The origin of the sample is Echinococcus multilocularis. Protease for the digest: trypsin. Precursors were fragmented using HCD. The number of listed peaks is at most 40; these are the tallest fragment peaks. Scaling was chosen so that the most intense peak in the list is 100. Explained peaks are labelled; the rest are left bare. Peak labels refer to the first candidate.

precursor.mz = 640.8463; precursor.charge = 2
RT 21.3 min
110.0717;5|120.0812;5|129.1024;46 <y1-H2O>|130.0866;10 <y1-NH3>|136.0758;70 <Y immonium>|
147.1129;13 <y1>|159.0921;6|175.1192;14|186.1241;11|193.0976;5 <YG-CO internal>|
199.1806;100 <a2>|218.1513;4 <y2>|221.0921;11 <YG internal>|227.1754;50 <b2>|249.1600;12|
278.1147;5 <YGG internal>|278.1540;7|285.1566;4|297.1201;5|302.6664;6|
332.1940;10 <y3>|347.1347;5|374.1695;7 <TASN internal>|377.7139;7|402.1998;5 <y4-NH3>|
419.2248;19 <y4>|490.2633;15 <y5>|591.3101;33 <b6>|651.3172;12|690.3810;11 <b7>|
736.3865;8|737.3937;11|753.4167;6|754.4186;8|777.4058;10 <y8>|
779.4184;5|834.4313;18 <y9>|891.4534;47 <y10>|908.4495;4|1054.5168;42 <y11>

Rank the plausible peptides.
ILYGGSVTASNAK (0.99)

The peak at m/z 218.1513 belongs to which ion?
m/z: 218.1513 | Ion: y2 | Description: the last 2 residues (AK), charge 1+

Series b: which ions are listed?
b2, b6 and b7.